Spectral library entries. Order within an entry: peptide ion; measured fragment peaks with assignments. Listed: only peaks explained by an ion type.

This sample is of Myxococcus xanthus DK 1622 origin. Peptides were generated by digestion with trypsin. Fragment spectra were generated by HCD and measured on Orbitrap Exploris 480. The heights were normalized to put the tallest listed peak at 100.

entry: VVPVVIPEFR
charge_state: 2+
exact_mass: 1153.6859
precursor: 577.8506
mzs: [956.558,859.506,760.436,661.367,569.333,548.284,531.258,478.782,409.283,395.264,322.188,296.197]
intensities: [50,19,100,35,5,61,5,63,12,1,15,44]
label: ["y8","y7","y6","y5","precursor-NH3++","y4","y4-NH3","y8++","internal-PVVI","b4","y2","b3"]
Probability: 99%

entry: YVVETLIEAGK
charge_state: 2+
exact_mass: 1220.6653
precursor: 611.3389
mzs: [1058.610,959.541,941.530,860.472,842.462,731.429,713.417,630.384,602.831,517.299,491.254,480.272,471.271,463.254,457.268,443.251,404.214,386.205,362.208,344.183,330.168,328.224,326.171,312.155,275.171,263.139]
intensities: [8,100,4,44,9,39,2,11,1,14,2,2,4,2,3,4,18,4,6,2,5,1,2,3,14,65]
label: ["y10","y9","y9-H2O","y8","y8-H2O","y7","y7-H2O","y6","precursor-NH3++","y5","b4","y9++","y9-H2O++","a4","internal-ETLI","internal-VETL","y4","y4-H2O","b3","internal-ETL","internal-VET","internal-TLI","internal-ETL-H2O","internal-VET-H2O","y3","b2"]
Probability: 99%

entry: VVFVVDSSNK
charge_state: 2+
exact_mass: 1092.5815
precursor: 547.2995
mzs: [994.519,895.452,877.446,748.384,649.316,550.248,435.220,348.188,346.213,261.156]
intensities: [8,100,6,37,62,22,19,6,19,6]
label: ["y9","y8","y8-H2O","y7","y6","y5","y4","y3","b3","y2"]
Probability: 99%

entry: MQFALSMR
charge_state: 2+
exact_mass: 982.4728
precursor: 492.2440
mzs: [852.440,835.415,724.382,706.371,577.314,560.291,506.277,489.251,417.718,407.174,393.191,390.147,376.166,306.158,289.132,276.134,260.107]
intensities: [15,16,100,1,31,3,14,2,13,5,12,2,2,3,2,1,33]
label: ["y7","y7-NH3","y6","y6-H2O","y5","y5-NH3","y4","y4-NH3","y7-H2O++","b3","y3","b3-NH3","y3-NH3","y2","y2-NH3","internal-QF","b2"]
Probability: 99%

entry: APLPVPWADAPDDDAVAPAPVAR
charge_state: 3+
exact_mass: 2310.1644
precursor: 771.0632
mzs: [1533.715,1531.724,1460.693,1018.536,947.500,780.472,761.439,681.405,610.368,541.243,514.177,513.312,478.304,450.309,443.141,442.282,425.248,341.210,328.114,305.687,282.182,268.166]
intensities: [5,17,7,27,9,20,5,59,100,4,12,6,29,5,29,14,5,9,5,18,4,5]
label: ["y16-NH3","b15","b14","b10","b9","y8","b7","y7","y6","internal-PWADA","internal-PDDDA","y5","b5","a5","internal-PDDD","y4","y4-NH3","y7++","internal-PDD","y6++","b3","internal-VAP"]
Probability: 99%